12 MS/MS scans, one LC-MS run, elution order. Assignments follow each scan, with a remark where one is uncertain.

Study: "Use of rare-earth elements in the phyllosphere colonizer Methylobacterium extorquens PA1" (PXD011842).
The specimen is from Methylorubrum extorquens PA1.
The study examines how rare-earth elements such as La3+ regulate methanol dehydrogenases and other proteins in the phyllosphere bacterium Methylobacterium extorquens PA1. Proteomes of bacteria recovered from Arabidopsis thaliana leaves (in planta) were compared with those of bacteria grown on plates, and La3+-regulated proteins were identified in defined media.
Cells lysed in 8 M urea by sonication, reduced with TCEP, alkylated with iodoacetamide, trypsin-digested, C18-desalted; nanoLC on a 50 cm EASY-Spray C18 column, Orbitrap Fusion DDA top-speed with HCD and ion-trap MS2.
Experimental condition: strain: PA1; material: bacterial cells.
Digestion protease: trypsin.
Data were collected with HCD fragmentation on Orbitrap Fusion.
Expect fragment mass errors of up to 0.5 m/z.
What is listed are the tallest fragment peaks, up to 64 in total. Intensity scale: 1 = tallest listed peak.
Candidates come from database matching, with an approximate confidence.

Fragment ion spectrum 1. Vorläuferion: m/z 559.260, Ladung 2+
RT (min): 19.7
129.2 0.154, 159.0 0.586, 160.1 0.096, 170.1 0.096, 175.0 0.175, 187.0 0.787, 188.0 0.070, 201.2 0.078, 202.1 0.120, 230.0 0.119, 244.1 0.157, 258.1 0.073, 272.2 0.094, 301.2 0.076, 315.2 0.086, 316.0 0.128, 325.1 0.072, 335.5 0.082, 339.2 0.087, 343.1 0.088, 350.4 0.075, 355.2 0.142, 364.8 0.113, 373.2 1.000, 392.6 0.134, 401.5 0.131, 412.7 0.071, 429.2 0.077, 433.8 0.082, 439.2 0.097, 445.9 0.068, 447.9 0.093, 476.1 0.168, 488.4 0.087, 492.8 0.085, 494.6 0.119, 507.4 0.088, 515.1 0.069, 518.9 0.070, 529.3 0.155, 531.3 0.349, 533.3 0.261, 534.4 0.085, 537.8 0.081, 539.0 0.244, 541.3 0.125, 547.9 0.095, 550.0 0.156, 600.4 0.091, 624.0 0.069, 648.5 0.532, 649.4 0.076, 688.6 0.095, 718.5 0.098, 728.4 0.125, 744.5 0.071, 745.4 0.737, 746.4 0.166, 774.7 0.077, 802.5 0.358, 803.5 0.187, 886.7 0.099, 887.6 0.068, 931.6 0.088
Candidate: DAEGPN[Deamidated]GTTVR 0.98
Calculated monoisotopic mass: 1116.5047 Da
Intensity explained: 54%
Precursor neutral mass: 1116.505 Da
Stretches of unproven order: D1-A2, T8-V10
Labelled peaks: a2 = 159.0 | y1 = 175.0 | b2 = 187.0 | b3 = 316.0 | b4-H2O = 355.2 | b4 = 373.2 | y4 = 476.1 | y5-H2O = 515.1 | y5 = 533.3 | y5 M+1 = 534.4 | y6 = 648.5 | y6 M+1 = 649.4 | y7-NH3 = 728.4 | y7 = 745.4 | y7 M+1 = 746.4 | y8 = 802.5 | y8 M+1 = 803.5 | y9 = 931.6

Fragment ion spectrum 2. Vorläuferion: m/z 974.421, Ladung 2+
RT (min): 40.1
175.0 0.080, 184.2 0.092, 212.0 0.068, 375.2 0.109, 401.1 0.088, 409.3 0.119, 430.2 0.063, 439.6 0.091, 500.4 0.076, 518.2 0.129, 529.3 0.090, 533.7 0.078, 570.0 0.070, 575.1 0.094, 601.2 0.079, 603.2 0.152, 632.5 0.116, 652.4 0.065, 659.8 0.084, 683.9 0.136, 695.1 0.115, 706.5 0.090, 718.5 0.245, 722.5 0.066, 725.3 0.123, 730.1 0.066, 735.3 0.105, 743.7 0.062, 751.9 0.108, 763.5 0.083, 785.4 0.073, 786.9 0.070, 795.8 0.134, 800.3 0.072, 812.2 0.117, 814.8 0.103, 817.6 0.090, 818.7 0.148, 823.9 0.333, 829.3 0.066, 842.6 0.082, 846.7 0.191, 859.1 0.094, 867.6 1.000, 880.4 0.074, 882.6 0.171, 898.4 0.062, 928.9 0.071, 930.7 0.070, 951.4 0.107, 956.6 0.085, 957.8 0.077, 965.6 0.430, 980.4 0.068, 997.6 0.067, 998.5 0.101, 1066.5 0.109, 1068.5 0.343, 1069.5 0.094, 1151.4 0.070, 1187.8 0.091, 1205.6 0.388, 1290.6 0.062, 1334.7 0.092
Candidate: [Formyl]-ADSPNTEHADSYGAESIR 0.75
Precursor neutral mass: 1946.827 Da
Labelled peaks: y1 = 175.0 | y3 = 375.2 | y6 = 632.5 | y13^2+ = 718.5 | b7-H2O = 725.3 | y15^2+ = 823.9 | y16^2+ = 867.6 | b8 = 880.4 | y8 = 882.6 | b9 = 951.4 | parent-H2O^2+ = 965.6 | y9-NH3 = 980.4 | y9 = 997.6 | b10 = 1066.5 | y10 = 1068.5 | y10 M+1 = 1069.5 | y11 = 1205.6 | y12 = 1334.7

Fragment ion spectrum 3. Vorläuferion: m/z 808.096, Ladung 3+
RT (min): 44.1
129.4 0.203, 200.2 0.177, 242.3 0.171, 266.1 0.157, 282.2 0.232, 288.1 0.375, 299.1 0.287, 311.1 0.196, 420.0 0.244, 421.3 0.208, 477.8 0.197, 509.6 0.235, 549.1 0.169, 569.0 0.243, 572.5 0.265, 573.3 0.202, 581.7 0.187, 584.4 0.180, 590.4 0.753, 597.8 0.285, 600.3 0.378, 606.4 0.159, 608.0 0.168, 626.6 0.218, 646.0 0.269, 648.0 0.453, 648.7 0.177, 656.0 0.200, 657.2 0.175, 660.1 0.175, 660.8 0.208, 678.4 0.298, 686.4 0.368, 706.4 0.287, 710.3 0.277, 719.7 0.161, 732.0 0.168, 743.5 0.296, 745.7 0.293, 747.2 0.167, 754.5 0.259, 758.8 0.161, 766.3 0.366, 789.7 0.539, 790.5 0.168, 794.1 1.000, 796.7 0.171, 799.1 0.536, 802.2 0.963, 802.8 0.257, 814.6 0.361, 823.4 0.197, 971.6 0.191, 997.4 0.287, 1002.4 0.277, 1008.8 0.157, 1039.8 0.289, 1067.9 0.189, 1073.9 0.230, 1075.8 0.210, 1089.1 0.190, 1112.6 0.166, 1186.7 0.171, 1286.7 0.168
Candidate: [Carbamyl]-SVSLSGRPTAETGPPKATPQEIR 0.30
Precursor neutral mass: 2421.266 Da
Labelled peaks: y2 = 288.1 | b3-H2O = 299.1 | y10^2+ = 569.0 | y11^2+ = 597.8 | b12-H2O^2+ = 606.4 | y12^2+ = 648.0 | y21^3+ or b15-H2O^2+ = 732.0 | y6 = 743.5 | y15-H2O^2+ = 789.7 | parent-H2O^3+ = 802.2 | y7 = 814.6 | y19^2+ = 997.4 | y9 = 1039.8 | b13 = 1286.7

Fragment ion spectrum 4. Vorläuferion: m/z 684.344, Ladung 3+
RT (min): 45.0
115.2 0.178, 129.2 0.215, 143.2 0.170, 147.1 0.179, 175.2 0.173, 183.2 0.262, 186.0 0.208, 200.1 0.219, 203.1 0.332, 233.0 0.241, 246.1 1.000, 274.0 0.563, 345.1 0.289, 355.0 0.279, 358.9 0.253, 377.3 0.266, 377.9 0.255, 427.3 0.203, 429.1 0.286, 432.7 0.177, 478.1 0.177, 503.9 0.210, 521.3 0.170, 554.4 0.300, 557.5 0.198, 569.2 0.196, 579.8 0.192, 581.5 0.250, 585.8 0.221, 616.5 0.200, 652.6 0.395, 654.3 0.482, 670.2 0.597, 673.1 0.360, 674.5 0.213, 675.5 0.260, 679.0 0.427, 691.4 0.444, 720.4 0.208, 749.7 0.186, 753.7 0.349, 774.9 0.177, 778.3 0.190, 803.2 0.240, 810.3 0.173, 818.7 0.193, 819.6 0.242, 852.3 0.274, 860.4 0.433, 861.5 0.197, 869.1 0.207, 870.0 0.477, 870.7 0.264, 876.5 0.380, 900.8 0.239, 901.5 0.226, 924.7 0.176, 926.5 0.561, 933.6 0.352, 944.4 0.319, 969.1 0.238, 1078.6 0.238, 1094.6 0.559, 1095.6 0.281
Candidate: [Carbamyl]-AAEDNERDPASVHLVAVSK 0.80
Precursor neutral mass: 2050.010 Da
Labelled peaks: y1 = 147.1 | b2 = 186.0 | y7^2+ = 377.3 | b9^2+ = 521.3 | y11^2+ = 554.4 | y16^3+ = 579.8 | b6 = 673.1 | b14^2+ = 774.9 | y8 = 852.3 | y16^2+ = 869.1 | y17^2+ = 933.6 | b8 = 944.4 | y18^2+ = 969.1

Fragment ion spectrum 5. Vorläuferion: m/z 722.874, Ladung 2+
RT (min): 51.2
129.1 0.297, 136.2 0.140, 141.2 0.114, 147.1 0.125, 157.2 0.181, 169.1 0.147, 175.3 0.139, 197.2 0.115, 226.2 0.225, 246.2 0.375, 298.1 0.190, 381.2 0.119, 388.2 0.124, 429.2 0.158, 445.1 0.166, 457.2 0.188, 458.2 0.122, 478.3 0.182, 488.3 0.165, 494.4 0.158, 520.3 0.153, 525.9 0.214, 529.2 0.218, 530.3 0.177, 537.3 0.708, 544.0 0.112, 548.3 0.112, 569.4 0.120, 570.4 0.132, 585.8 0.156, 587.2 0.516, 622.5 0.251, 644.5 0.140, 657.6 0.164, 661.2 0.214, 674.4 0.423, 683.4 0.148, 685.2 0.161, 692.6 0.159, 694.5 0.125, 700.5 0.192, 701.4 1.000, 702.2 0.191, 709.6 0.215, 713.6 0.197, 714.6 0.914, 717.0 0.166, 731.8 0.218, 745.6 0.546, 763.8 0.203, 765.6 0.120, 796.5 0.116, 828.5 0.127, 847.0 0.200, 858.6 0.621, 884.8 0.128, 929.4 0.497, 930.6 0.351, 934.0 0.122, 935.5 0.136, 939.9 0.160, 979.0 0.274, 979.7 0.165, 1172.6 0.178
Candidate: [Carbamyl]-SAADKALAGEIEAR 0.85
Calculated monoisotopic mass: 1443.7318 Da
Intensity explained: 34%
Precursor neutral mass: 1443.733 Da
Stretches of unproven order: S1-A2, I11-E12
Labelled peaks: y1-H2O = 157.2 | y1 = 175.3 | y2 = 246.2 | b4 = 388.2 | y4 = 488.3 | b6-H2O = 569.4 | b6-NH3 = 570.4 | b6 = 587.2 | y12^2+ = 622.5 | y6 = 674.4 | b7-NH3 = 683.4 | b7 = 700.5 | y7 = 745.6 | b9 = 828.5 | y8 = 858.6 | y9 = 929.4 | y9 M+1 = 930.6 | y11 = 1172.6

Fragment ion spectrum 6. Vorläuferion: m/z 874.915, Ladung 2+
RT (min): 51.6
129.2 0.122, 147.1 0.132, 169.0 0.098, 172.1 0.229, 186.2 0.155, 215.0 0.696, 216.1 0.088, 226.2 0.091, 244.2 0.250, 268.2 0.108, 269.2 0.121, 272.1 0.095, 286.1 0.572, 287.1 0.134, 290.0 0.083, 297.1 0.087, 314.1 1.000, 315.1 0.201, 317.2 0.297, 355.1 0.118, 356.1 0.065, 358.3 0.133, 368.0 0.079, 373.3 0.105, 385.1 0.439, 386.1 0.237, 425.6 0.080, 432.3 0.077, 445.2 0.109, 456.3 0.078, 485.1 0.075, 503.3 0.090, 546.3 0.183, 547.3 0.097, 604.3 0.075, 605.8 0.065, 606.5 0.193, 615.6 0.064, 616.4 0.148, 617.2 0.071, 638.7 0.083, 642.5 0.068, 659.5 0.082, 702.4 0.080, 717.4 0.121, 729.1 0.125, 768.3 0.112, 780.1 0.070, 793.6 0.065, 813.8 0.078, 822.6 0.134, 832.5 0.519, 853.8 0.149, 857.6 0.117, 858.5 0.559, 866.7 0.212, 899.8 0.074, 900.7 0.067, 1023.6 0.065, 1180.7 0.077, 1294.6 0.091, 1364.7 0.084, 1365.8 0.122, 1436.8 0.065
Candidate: [Carbamyl]-GNVAANDQNYLTSNPK 0.90
Calculated monoisotopic mass: 1747.8125 Da
Intensity explained: 42%
Precursor neutral mass: 1747.815 Da
Stretches of unproven order: G1-N2, N6-N9
Labelled peaks: y1-H2O = 129.2 | y1 = 147.1 | b2 = 215.0 | y2-H2O = 226.2 | y2 = 244.2 | a3 = 286.1 | b3-NH3 = 297.1 | b3 = 314.1 | y3 = 358.3 | b4-NH3 = 368.0 | b4 = 385.1 | y4 = 445.2 | b5 = 456.3 | y5 = 546.3 | y6-NH3 = 642.5 | y6 = 659.5 | y7 = 822.6 | y12 = 1364.7

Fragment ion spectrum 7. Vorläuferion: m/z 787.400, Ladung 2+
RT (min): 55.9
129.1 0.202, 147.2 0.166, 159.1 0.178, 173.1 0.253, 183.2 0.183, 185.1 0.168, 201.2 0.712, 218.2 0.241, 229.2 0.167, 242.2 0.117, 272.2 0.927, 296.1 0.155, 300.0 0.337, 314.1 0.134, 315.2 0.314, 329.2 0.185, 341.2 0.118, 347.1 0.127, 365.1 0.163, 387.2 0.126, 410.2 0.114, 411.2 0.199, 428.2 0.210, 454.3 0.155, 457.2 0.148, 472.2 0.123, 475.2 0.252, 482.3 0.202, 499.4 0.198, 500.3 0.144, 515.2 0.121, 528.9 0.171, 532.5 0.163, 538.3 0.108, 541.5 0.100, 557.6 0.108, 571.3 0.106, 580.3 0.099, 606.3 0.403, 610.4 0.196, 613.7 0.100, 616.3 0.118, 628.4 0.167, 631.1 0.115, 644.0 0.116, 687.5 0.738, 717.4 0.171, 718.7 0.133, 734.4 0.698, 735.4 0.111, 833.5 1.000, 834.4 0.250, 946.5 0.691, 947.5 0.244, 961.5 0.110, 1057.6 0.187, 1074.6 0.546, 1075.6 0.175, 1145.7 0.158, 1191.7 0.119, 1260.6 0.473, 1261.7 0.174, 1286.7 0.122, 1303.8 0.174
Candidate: EALN[Deamidated]AQIVQMQEAK 0.65; or EALNAQ[Deamidated]IVQMQEAK 0.30
Precursor neutral mass: 1572.785 Da
Labelled peaks (first sequence): y1-H2O = 129.1 | y1 = 147.2 | a2 = 173.1 | b2-H2O = 183.2 | b2 = 201.2 | y2 = 218.2 | y3 = 347.1 | b4-H2O = 411.2 | a5 = 472.2 | y4 = 475.2 | b5-H2O = 482.3 | b5 = 500.3 | y5 = 606.3 | b6-H2O = 610.4 | b6 = 628.4 | y11^2+ = 631.1 | y12^2+ = 687.5 | y6-NH3 = 717.4 | y6 = 734.4 | y6 M+1 = 735.4 | y7 = 833.5 | y7 M+1 = 834.4 | y8 = 946.5 | y8 M+1 = 947.5 | y9-NH3 = 1057.6 | y9 = 1074.6 | y9 M+1 = 1075.6 | y10 = 1145.7 | y11 = 1260.6 | y11 M+1 = 1261.7

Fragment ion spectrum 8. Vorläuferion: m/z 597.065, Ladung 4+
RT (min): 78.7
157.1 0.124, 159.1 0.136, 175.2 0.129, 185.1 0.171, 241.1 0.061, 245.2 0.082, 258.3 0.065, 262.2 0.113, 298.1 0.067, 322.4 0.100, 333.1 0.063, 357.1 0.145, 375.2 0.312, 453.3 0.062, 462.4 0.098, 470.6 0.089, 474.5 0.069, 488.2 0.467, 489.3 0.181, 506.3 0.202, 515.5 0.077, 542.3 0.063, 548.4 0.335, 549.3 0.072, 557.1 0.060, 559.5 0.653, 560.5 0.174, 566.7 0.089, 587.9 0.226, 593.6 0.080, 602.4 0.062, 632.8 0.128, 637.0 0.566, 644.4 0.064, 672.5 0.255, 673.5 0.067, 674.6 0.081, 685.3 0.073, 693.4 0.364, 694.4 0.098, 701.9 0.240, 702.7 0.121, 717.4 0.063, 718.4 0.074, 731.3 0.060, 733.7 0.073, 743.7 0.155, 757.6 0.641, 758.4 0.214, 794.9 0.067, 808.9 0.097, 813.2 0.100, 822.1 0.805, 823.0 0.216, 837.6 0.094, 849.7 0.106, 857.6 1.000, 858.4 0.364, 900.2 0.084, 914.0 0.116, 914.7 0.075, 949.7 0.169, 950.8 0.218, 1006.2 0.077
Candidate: TLEREDRAEGDLQQ[Deamidated]ALAILSR 0.50; or TLEREDRAEGDLQ[Deamidated]QALAILSR 0.45
Precursor neutral mass: 2384.231 Da
Labelled peaks (first sequence): y1 = 175.2 | y2-NH3 or y4^2+ = 245.2 | y2 = 262.2 | y3 = 375.2 | y4 = 488.2 | y4 M+1 = 489.3 | y5 = 559.5 | y5 M+1 = 560.5 | b11^2+ = 637.0 | y6 = 672.5 | y6 M+1 = 673.5 | b12^2+ = 693.4 | y7 or y14^2+ = 743.7 | b13^2+ = 757.6 | b15^2+ = 857.6 | b16^2+ = 914.0 | b17^2+ = 949.7 | b18^2+ = 1006.2

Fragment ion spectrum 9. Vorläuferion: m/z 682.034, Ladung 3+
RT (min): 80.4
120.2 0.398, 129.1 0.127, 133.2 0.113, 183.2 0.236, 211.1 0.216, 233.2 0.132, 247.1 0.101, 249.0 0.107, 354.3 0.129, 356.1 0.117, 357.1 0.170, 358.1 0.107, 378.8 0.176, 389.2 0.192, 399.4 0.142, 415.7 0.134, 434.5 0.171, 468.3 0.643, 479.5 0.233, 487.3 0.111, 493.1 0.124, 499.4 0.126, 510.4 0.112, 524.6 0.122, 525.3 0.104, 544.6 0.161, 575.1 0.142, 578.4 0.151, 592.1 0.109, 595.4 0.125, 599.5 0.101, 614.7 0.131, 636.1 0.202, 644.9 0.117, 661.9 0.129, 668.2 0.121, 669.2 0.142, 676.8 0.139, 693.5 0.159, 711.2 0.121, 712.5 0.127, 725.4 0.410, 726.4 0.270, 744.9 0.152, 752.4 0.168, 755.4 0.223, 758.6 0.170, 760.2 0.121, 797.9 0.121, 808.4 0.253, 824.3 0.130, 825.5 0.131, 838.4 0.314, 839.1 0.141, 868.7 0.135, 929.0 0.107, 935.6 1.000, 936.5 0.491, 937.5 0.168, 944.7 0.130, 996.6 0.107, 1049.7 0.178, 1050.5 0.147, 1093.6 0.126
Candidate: [Carbamyl]-VAGKPVC[Carbamidomethyl]LQLPIGAESSFK 0.85
Calculated monoisotopic mass: 2043.0823 Da
Intensity explained: 36%
Precursor neutral mass: 2043.080 Da
Stretches of unproven order: V1-K4, P5-V6, L8-Q9, A14-K19
Labelled peaks: immonium F = 120.2 | y1-H2O = 129.1 | b4 = 399.4 | y4 or y9^2+ = 468.3 | b6-NH3 = 578.4 | b6 = 595.4 | y6 = 668.2 | y7 = 725.4 | b7 = 755.4 | y8 = 838.4 | y9 = 935.6 | y9 M+1 = 936.5 | b9 = 996.6

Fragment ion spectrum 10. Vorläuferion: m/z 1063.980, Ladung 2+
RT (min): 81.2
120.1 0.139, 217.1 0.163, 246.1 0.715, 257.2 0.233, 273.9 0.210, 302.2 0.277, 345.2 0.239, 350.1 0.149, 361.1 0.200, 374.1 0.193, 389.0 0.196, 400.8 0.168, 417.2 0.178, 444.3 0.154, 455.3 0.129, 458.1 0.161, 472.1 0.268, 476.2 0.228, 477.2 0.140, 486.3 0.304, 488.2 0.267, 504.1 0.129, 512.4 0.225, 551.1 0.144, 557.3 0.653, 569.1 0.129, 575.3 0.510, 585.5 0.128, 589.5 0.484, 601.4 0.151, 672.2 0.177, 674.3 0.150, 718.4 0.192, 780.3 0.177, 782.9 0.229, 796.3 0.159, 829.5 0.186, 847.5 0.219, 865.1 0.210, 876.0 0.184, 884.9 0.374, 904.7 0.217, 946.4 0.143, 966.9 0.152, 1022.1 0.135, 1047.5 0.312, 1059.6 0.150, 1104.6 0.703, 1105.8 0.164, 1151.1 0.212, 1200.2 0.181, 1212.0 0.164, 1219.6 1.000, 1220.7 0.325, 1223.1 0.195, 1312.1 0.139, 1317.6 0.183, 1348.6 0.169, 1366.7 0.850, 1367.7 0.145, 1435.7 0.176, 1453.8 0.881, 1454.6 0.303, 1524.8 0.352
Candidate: VSDGPFASFN[Deamidated]GTVEEIDDAR 0.98
Calculated monoisotopic mass: 2125.9440 Da
Intensity explained: 56%
Precursor neutral mass: 2125.945 Da
Stretches of unproven order: V1-D3, P5-F6, A19-R20
Labelled peaks: immonium F = 120.1 | y2 = 246.1 | b3 = 302.2 | y3 = 361.1 | y4 = 476.2 | a6 = 575.3 | y5 = 589.5 | y11-H2O^2+ = 601.4 | b7 = 674.3 | y6 = 718.4 | y7-H2O = 829.5 | y7 = 847.5 | y16^2+ = 884.9 | y17-H2O^2+ = 904.7 | y8 = 946.4 | y9 = 1047.5 | y10 = 1104.6 | y10 M+1 = 1105.8 | y11 = 1219.6 | y11 M+1 = 1220.7 | y12 = 1366.7 | y12 M+1 = 1367.7 | y13-H2O = 1435.7 | y13 = 1453.8 | y13 M+1 = 1454.6 | y14 = 1524.8

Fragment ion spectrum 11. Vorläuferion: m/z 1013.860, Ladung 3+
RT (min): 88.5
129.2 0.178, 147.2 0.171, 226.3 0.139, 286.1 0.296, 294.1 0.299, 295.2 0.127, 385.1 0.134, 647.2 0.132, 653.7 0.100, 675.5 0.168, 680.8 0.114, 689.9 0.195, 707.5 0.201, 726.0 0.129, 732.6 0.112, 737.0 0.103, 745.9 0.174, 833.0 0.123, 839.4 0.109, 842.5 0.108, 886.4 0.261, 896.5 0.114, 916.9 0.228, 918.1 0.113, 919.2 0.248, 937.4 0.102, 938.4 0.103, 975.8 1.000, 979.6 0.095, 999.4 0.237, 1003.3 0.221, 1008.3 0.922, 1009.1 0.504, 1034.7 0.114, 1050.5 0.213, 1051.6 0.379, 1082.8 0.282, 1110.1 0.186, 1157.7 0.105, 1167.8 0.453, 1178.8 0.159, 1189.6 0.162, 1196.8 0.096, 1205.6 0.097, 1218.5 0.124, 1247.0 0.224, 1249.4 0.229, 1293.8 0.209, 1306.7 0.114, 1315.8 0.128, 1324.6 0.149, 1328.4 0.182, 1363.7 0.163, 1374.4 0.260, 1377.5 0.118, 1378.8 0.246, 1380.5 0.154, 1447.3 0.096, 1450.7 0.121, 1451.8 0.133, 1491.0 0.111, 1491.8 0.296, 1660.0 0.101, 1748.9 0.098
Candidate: N[Deamidated]GIVYTLDRTDGALVSANKLDDTVNVFK 0.95
Calculated monoisotopic mass: 3038.5560 Da
Intensity explained: 48%
Precursor neutral mass: 3038.558 Da
Stretches of unproven order: G2-I3, T6-D11, A17-N18, T23-N25
Labelled peaks: y1 = 147.2 | b3 = 286.1 | y2 = 294.1 | b4 = 385.1 | b12^2+ = 653.7 | y6 = 707.5 | y13^2+ = 726.0 | b14-H2O^2+ = 737.0 | b14^2+ = 745.9 | b16^2+ or b24-H2O^3+ = 839.4 | y17^2+ = 896.5 | y8 = 937.4 | y27^3+ = 975.8 | parent-H2O^3+ = 1008.3 | y9 = 1050.5 | b20^2+ = 1051.6 | y10 = 1178.8 | y23^2+ = 1247.0 | b11 = 1249.4 | b12 = 1306.7 | b25^2+ = 1324.6 | y24^2+ = 1328.4 | y12 = 1363.7 | b13 = 1377.5 | b27^2+ = 1447.3 | y13 = 1450.7 | y13 M+1 = 1451.8

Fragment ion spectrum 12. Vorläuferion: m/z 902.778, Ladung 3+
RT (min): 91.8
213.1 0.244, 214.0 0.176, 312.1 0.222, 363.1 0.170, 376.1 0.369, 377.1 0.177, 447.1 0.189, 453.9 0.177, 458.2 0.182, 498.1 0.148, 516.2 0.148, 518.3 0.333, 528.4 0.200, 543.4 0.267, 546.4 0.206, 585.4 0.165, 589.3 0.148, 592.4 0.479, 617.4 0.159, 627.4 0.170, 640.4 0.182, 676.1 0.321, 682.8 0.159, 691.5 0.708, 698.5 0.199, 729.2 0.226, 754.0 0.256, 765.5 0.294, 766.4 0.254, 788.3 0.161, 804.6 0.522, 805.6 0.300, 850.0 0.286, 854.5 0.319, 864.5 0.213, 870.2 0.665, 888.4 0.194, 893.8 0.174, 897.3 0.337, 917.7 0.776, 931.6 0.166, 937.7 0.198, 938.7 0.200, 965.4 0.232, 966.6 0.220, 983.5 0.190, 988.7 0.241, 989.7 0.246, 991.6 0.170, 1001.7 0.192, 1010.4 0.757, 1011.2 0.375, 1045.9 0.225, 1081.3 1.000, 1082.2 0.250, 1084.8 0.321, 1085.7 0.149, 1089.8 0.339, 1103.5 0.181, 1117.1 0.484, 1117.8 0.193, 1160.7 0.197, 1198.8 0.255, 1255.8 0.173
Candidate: VPDYAAAAQLINEHEFGN[Deamidated]GTAIFTR 0.60
Precursor neutral mass: 2705.312 Da
Labelled peaks: b3 = 312.1 | a5 or y4-H2O = 518.3 | b5 = 546.4 | y5-H2O or a6 = 589.3 | b6 = 617.4 | y12^2+ = 676.1 | y7 = 765.5 | y9 = 937.7 | b10-NH3 = 983.5 | y18^2+ = 1010.4 | y19^2+ = 1045.9 | y20^2+ = 1081.3 | y10 = 1084.8 | y10 M+1 = 1085.7 | y23^2+ = 1255.8